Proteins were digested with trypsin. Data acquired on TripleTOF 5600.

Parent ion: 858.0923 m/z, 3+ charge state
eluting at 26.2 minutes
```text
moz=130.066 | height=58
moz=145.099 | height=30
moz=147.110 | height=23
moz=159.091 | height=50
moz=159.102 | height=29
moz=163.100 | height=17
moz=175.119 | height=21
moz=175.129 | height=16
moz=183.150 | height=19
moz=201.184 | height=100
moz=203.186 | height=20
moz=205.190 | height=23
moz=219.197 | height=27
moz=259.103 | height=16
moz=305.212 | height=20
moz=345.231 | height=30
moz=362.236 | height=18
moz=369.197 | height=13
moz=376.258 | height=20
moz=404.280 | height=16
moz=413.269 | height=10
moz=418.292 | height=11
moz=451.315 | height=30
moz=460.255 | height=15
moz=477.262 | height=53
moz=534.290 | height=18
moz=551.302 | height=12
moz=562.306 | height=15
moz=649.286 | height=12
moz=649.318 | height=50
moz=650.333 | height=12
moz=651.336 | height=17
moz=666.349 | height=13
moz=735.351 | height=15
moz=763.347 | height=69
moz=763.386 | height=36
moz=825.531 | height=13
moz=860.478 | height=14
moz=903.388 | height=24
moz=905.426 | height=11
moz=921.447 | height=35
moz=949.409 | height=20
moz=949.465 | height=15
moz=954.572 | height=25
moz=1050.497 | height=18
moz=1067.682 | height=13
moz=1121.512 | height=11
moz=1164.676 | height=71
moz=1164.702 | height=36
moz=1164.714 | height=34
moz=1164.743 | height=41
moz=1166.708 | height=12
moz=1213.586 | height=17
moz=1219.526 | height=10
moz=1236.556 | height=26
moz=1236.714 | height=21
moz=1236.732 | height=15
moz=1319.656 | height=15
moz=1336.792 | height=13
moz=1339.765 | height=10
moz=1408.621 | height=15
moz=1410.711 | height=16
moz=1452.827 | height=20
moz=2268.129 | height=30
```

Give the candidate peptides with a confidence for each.
[+304.2054]-GDGDNWTADTAPIEAFK[+304.2054]R, 99%

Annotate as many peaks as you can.
ion	m/z
immonium W	159.091
y1	175.119
cleaved tag	305.212
b1	362.236
y4++	413.269
b2	477.262
b3	534.290
b4	649.318
b4 iso1	650.333
a5	735.351
b5	763.347
y4	825.531
a6	921.447
b6	949.409
y5	954.572
b7	1050.497
y6	1067.682
b8	1121.512
y7	1164.702
b9-NH3	1219.526
b9	1236.556
y9	1336.792
b11	1408.621

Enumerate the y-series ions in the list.
y1, y4, y5, y6, y7 and y9.

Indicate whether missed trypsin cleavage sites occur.
1 missed, following K17.

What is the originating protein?
Lipoxygenase (Ahy_B09g095845, A0A444XH89), residues 796 to 813 (other genes whose proteins hold it: 2).